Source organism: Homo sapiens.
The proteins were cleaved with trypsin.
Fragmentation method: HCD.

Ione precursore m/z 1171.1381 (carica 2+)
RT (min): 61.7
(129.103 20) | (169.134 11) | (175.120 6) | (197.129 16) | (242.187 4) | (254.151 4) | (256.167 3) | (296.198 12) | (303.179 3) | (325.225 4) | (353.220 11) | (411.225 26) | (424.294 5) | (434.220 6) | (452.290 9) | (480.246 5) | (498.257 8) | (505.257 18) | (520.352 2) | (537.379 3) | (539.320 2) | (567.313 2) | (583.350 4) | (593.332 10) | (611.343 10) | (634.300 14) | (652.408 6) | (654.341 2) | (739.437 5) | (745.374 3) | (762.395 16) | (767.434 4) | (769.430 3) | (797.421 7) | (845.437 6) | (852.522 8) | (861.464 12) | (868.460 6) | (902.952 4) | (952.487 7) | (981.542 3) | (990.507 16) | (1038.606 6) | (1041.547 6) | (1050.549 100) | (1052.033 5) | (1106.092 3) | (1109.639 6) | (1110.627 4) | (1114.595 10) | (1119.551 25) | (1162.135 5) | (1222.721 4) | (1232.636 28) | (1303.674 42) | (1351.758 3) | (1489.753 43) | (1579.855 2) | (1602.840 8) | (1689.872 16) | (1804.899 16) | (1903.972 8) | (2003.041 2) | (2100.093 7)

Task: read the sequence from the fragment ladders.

The precursor at m/z 1171.1381 with charge 2+ has a neutral mass of 2340.262 Da.

y fragments, read from the C-terminus, starting with one water and one proton (19.018):
y1 175.120: +156.102 = R
y2 303.179: +128.059 = Q
y3 434.220: +131.041 = M
y4 505.257: +71.037 = A
y5 634.300: +129.043 = E
y6 762.395: +128.095 = K
y7 861.464: +99.069 = V
y8 990.507: +129.043 = E
y9 1119.551: +129.044 = E
y10 1232.636: +113.085 = L/I
y11 1303.674: +71.038 = A
y12 1489.753: +186.079 = W
y13 1602.840: +113.087 = L/I
y14 1689.872: +87.032 = S
y15 1804.899: +115.027 = D
y16 1903.972: +99.073 = V
y17 2003.041: +99.069 = V
y18 2100.093: +97.052 = P
Delta (MH+ - last y): 241.18 = a mass that would fit K + L/I

Beginning at a proton (1.007), read the b ions from the N-terminus:
b2 242.187: +241.180 = a mass that would fit K + L/I
b ion 537.379: +295.192 = residues not identified by this step
b ion 652.408: +115.029 = D
b ion 739.437: +87.029 = S
b ion 852.522: +113.085 = L/I
b ion 1038.606: +186.084 = W
b ion 1109.639: +71.033 = A
b ion 1222.721: +113.082 = L/I
b ion 1351.758: +129.037 = E

What the steps support is [241.180 Da]PVVDSLWALEEVKEAMQR; they leave the rest open. L stands for leucine or isoleucine, which have the same mass.

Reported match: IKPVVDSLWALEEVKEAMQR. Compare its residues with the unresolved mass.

241.180: IK, 241.179 by calculation
Its calculated mass is 2340.251 Da, and the precursor gives 2340.262.

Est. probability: 99%
Ion assignments:
mz,ion
169.13,int PV-28
175.12,y1
197.13,int PV
242.19,b2
296.20,int PVV
303.18,y2
325.23,int KPV
411.23,int PVVD
424.29,int KPVV
434.22,y3
498.26,int PVVDS
505.26,y4
520.35,b5-17
537.38,b5
611.34,int PVVDSL
634.30,y5
652.41,b6
739.44,b7
745.37,y12^2+
762.40,y6
845.44,y14^2+
852.52,b8
861.46,y7
902.95,y15^2+
952.49,y16^2+
990.51,y8
1038.61,b9
1041.55,y18-18^2+
1050.55,y18^2+
1109.64,b10
1114.60,y19^2+
1119.55,y9
1162.14,precursor-18^2+
1222.72,b11
1232.64,y10
1303.67,y11
1351.76,b12
1489.75,y12
1602.84,y13
1689.87,y14
1804.90,y15
1903.97,y16
2003.04,y17
2100.09,y18